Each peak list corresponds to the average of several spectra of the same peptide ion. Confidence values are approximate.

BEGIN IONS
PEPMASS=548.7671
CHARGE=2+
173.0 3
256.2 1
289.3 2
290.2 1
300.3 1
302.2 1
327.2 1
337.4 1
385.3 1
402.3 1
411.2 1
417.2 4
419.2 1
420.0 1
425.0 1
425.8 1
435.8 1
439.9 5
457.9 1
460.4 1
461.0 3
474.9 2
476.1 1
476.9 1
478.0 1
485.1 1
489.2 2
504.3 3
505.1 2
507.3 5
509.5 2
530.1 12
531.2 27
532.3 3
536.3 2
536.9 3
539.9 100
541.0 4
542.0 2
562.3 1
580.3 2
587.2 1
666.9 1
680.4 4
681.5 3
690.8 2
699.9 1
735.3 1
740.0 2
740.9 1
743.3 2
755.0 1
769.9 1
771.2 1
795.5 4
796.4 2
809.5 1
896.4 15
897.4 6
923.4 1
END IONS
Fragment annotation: 680.4 -> y5, 795.5 -> y6, 896.4 -> y7, 417.2 -> b4, 439.9 -> y7-H2O(2+), 173.0 -> a2, 539.9 -> prec-H2O(2+), 796.4 -> y6 M+1, 897.4 -> y7 M+1
Candidates, best first:
* SLTDYDINR: firm, 99%
PTMs: none; Share of listed intensity explained: 54%

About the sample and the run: organism=Plasmodium falciparum. Ions fragmented via CID. Fragment m/z values are accurate only to about 0.5.